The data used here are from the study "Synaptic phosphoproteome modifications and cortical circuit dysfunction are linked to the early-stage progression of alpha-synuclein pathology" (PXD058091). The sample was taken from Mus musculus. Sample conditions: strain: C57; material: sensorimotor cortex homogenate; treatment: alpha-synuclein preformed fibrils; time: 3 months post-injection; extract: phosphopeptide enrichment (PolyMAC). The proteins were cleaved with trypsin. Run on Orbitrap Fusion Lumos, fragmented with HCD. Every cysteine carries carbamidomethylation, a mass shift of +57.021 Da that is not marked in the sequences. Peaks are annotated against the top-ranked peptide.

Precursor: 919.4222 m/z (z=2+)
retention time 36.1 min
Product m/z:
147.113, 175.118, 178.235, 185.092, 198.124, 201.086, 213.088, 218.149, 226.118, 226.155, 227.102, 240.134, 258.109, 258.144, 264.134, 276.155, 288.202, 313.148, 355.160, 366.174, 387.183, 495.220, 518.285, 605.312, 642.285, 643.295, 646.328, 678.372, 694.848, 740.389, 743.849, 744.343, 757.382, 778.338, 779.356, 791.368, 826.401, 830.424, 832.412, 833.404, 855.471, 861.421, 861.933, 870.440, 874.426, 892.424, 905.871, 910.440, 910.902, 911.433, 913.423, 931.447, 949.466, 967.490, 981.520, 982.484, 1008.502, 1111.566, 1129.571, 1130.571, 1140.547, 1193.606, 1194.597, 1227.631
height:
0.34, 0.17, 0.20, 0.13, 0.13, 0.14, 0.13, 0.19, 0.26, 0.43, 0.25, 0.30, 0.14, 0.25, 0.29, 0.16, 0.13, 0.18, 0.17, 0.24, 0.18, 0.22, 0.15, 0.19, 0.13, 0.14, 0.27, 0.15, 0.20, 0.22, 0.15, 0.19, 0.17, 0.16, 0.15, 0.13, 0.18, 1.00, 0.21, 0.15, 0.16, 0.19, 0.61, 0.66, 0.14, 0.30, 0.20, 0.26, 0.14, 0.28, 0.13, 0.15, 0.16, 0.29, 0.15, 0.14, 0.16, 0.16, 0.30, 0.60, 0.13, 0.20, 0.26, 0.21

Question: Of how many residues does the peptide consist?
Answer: It has 15 residues.

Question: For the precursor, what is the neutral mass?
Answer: In daltons, 1836.830, from (m/z − 1.00728) × 2.

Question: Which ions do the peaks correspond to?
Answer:
mz,ion
147.113,y1
276.155,y2
518.285,y4
605.312,y5
830.424,y7
967.490,y8
1227.631,y10
258.144,y2-H2O
387.183,y3-H2O
949.466,y8-H2O
910.440,b8-H3PO4
870.440,precursor-H3PO4++
910.902,precursor-NH3++
313.148,int PQS

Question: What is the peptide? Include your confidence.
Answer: EGS(ph)KEFIHPQSIEEK, probability 99%